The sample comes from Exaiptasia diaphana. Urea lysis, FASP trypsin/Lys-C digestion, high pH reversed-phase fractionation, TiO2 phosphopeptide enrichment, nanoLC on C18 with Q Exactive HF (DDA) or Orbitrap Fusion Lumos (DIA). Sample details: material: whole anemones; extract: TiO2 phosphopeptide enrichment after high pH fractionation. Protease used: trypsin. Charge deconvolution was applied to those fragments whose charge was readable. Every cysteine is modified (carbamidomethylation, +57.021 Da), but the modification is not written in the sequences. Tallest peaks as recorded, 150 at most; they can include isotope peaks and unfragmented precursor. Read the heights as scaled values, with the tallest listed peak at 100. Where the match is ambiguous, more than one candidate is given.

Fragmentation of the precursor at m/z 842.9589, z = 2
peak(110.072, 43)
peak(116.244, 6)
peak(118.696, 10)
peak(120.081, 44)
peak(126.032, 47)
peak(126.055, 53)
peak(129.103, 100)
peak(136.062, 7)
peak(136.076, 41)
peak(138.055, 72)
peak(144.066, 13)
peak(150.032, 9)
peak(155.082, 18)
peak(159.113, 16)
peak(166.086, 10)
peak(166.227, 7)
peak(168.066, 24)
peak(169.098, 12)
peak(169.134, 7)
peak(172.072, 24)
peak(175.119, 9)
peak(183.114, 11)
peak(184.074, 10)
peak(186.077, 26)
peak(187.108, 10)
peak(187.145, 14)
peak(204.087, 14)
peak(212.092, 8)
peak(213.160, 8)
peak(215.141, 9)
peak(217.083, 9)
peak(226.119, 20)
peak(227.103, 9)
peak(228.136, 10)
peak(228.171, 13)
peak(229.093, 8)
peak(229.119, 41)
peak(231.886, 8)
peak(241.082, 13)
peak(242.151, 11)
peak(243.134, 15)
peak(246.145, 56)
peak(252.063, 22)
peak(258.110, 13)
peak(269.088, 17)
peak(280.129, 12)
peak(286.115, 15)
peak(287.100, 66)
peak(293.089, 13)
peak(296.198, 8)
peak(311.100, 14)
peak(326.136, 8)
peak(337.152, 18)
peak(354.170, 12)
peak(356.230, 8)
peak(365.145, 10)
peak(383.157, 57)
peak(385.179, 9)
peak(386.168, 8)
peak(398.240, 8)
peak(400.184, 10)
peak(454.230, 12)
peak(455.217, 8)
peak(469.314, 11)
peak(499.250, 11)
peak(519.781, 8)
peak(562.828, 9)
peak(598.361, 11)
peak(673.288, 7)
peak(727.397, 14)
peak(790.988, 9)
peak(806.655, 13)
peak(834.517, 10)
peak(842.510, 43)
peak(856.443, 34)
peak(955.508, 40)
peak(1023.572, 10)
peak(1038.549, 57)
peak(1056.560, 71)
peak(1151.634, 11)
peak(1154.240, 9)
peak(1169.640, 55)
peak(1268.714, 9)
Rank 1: VKQLEEEVTLVGNNL
Est. probability: 99%
PTMs: none
Monoisotopic mass: 1683.9043 Da
Cleavages seen: 11 of 14
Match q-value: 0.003
Observed mass: 1683.903 Da
Residues the ladder does not order: V1-K2, G12-N13, N14-L15
Explained peaks: 228.136 y2-18, 228.171 b2, 229.119 y2-17, 246.145 y2, 286.115 int GNN, 356.230 b3, 400.184 y4-17, 469.314 b4, 499.250 y5-17, 519.781 b9-18^2+, 598.361 b5, 727.397 b6, 856.443 b7, 955.508 b8, 1038.549 b9-18, 1056.560 b9, 1151.634 b10-18, 1169.640 b10, 1268.714 b11